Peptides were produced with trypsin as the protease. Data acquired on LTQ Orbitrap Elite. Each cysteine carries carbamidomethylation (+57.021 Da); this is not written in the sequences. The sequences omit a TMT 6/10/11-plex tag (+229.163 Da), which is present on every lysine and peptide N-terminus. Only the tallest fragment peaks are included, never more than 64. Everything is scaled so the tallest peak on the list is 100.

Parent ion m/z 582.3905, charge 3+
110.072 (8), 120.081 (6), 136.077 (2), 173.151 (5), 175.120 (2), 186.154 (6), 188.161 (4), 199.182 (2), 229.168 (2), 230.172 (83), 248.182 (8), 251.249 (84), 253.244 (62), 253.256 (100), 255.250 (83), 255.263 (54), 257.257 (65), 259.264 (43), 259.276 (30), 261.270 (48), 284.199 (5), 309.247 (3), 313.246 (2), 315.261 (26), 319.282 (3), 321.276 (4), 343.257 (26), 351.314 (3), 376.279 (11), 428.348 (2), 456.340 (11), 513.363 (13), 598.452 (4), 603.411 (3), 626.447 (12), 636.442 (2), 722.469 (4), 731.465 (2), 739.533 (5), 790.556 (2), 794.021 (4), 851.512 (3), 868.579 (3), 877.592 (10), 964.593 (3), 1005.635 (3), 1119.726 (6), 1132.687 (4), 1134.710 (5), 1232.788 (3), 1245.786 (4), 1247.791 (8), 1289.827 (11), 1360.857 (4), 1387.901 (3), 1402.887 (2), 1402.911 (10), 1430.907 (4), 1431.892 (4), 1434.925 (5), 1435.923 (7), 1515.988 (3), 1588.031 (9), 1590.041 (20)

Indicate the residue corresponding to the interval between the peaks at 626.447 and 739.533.
The difference is 113.086, which corresponds to leucine or isoleucine (L/I), residue mass 113.084.

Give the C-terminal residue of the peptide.
That is lysine (K).

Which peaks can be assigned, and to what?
{"376.28": "y1 +K", "790.56": "y3 +GK", "877.59": "y4 +S", "1119.73": "y6 +IE", "1289.83": "y8 +GL", "1402.91": "y9 +L", "343.26": "b1 +I", "456.34": "b2 +L", "513.36": "b3 +G", "626.45": "b4 +L", "739.53": "b5 +I", "868.58": "b6 +E", "315.26": "a1", "428.35": "a2", "598.45": "a4", "230.17": "whole tag"}

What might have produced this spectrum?
  ILGLIESGKK [99%]

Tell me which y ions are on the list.
y1, y3, y4, y6, y8 and y9.

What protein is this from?
aldehyde dehydrogenase (NAD(+)) (MGAL_10B092380B, A0A8B6DV58), residues 180 to 189.

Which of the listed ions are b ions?
b1, b2, b3, b4, b5 and b6.